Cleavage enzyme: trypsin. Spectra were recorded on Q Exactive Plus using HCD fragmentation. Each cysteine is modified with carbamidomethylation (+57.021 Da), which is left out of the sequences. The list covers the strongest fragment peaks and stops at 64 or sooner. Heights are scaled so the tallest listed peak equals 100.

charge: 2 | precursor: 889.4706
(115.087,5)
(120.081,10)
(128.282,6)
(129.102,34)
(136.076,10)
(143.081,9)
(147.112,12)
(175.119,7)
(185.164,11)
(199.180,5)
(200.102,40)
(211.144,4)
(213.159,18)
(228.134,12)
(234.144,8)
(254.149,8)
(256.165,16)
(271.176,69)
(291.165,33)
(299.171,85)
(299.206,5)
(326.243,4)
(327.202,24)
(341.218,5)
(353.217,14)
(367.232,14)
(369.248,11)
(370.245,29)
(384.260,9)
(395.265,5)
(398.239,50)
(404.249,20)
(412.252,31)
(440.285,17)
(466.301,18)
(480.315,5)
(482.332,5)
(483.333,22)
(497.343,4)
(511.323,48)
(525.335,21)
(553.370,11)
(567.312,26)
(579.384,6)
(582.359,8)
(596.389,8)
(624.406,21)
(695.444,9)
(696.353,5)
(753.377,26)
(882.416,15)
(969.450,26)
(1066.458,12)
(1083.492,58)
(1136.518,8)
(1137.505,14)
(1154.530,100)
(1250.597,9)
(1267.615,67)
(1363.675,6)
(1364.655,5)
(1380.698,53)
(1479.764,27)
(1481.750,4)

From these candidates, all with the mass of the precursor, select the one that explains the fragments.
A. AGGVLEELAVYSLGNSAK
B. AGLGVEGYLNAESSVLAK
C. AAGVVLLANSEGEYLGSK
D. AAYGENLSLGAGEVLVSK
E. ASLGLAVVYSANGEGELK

Candidate C. Ion types: b and y; matched: 3 for A, 5 for B, 21 for C, 3 for D and 1 for E.

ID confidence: secure, 99%
Peak identities:
115.087,a2
129.102,y1-H2O
136.076,imm(Y)
143.081,b2
147.112,y1
185.164,internal VL-CO
200.102,b3
213.159,internal VL
228.134,internal AGV
234.144,y2
256.165,internal GVV
271.176,a4
291.165,y3
299.171,b4
326.243,internal VLL
327.202,internal AGVV
369.248,internal GVVL
370.245,a5
398.239,b5
404.249,y4
412.252,internal LLAN
511.323,b6
567.312,y5
624.406,b7
695.444,b8
696.353,y6
753.377,y7
882.416,y8
969.450,y9
1066.458,y10-NH3
1083.492,y10
1136.518,y11-H2O
1137.505,y11-NH3
1154.530,y11
1250.597,y12-NH3
1267.615,y12
1363.675,y13-NH3
1380.698,y13
1479.764,y14